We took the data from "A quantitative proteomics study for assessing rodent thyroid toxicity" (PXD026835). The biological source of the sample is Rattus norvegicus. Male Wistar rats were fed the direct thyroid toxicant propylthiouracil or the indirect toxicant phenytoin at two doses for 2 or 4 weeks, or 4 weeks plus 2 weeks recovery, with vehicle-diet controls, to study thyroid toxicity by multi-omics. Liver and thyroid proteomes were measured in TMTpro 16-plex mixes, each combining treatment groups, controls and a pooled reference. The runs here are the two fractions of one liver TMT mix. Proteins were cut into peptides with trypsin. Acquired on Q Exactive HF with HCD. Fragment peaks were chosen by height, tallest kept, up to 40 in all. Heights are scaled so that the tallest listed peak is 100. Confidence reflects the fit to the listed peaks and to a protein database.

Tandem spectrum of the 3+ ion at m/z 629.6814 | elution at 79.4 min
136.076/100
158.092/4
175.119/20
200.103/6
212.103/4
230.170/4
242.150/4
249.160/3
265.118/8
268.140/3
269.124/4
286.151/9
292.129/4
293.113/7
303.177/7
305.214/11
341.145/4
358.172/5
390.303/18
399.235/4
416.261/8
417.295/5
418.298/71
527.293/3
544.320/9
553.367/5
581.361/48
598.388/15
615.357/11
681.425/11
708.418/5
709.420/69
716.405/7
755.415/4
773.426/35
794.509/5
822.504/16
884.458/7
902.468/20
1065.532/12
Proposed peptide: (tmtpro)-IYQIYEGTAQIQR, 0.99
Calculated monoisotopic mass: 1886.0223 Da
Precursor error: +0.1 ppm
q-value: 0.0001
Source protein: Medium-chain specific acyl-CoA dehydrogenase, mitochondrial (Acadm, P08503)
Location: 396-408
Organism: Rattus norvegicus
Observed mass: 1886.022 Da
Fragment ions:
136.076/100 "imm Y"
158.092/4 "y(1)-17"
175.119/20 "y(1)"
200.103/6 "int AQ"
212.103/4 "?"
230.170/4 "?"
242.150/4 "int QI"
249.160/3 "?"
265.118/8 "int YE-28"
268.140/3 "?"
269.124/4 "?"
286.151/9 "y(2)-17"
292.129/4 "int YQ"
293.113/7 "int YE"
303.177/7 "y(2)"
305.214/11 "cleaved tag"
341.145/4 "?"
358.172/5 "int GTAQ"
390.303/18 "a(1)"
399.235/4 "y(3)-17"
416.261/8 "y(3)"
417.295/5 "?"
418.298/71 "b(1)"
527.293/3 "y(4)-17"
544.320/9 "y(4)"
553.367/5 "a(2)"
581.361/48 "b(2)"
598.388/15 "?"
615.357/11 "y(5)"
681.425/11 "a(3)"
708.418/5 "?"
709.420/69 "b(3)"
716.405/7 "y(6)"
755.415/4 "y(7)-18"
773.426/35 "y(7)"
794.509/5 "a(4)"
822.504/16 "b(4)"
884.458/7 "y(8)-18"
902.468/20 "y(8)"
1065.532/12 "y(9)"